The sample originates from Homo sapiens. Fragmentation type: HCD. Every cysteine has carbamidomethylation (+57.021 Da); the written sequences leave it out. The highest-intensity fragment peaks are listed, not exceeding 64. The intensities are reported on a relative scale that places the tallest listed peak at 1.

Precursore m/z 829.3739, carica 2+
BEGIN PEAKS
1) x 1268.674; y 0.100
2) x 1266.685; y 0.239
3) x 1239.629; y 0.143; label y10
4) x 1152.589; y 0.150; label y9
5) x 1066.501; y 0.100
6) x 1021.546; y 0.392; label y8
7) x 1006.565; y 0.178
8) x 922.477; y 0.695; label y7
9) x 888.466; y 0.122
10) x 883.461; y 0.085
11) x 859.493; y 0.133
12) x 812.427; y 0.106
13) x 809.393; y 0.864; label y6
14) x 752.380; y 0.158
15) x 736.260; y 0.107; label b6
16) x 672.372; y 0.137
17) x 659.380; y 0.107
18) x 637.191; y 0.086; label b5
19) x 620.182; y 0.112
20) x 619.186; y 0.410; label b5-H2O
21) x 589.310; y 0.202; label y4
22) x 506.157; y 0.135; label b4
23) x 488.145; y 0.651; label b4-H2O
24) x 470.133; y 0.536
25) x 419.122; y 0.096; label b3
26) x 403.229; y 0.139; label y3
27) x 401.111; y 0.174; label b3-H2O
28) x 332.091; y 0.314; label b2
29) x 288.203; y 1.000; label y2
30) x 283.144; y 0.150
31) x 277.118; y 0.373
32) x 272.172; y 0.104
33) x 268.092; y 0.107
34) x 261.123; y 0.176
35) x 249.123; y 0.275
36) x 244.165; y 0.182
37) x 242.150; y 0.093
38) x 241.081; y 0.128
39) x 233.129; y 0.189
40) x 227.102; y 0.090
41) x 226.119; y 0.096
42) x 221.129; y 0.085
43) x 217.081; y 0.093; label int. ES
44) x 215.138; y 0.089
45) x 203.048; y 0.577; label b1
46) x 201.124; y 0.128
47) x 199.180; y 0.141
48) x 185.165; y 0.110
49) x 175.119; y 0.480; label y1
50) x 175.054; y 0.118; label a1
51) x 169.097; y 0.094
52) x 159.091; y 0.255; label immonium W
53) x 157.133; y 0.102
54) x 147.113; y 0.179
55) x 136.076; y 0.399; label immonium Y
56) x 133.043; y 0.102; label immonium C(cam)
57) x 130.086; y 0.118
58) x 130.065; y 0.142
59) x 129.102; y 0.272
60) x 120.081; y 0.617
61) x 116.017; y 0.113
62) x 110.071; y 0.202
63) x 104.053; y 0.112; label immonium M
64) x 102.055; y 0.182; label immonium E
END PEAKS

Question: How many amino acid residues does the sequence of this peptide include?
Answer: Residues: 13.

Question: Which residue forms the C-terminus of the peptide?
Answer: Residue: arginine (R).

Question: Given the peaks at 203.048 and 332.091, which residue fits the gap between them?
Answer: Observed 129.043, residue mass 129.043, matched to glutamate (E).

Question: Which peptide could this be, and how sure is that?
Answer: [Acetyl]-CESSMVLGYWDIR, 99%

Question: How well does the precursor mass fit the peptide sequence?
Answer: The deviation from the calculated m/z of 829.3711 is +3.4 ppm.

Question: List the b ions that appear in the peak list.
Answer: b1, b2, b3, b4, b5 and b6.

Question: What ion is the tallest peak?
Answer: Identity of m/z 288.203: y2 - the last 2 residues (IR), charge 1+.